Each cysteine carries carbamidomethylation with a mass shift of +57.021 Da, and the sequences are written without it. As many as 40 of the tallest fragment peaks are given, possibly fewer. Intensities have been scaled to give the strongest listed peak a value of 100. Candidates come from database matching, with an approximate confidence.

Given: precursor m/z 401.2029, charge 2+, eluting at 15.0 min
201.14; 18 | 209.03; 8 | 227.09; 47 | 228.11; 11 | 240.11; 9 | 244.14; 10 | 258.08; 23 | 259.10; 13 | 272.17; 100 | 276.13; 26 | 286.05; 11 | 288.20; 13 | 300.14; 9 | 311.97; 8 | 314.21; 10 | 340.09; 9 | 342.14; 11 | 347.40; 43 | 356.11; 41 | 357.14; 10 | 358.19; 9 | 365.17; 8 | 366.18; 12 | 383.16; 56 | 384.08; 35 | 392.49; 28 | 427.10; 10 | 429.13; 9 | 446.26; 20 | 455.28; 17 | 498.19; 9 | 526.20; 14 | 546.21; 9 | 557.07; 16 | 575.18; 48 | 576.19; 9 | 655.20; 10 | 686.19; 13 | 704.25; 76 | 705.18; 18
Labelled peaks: {"276.13": "y2", "446.26": "y4", "575.18": "y5", "288.20": "y5++", "704.25": "y6", "227.09": "b2", "356.11": "b3", "455.28": "b4", "526.20": "b5", "655.20": "b6", "209.03": "b2-H2O", "357.14": "b3 isotope", "576.19": "y5 isotope", "705.18": "y6 isotope"}
Peptide candidates: {"PEEVAEK": "almost certain"}
Modified residues: none; Chemical formula: C34H56N8O14; Monoisotopic mass: 800.3916 Da; Mass error: -0.4 ppm; Share of listed intensity explained: 42%; Cleavages seen: 6 of 6; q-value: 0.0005; Measured neutral mass: 800.391 Da; Specificity: one end was not made by the enzyme; Order taken from the database: none

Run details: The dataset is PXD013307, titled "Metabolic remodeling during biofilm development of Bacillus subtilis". The sample was taken from Bacillus subtilis subsp. subtilis NCIB 3610 = ATCC 6051 = DSM 10. Conditions of this sample: strain: NCIB 3610; material: pellicle biofilm cells; time: 32 h. Enzyme used for proteolysis: trypsin. Fragmentation type: HCD. Fragment tolerance: 0.5 m/z.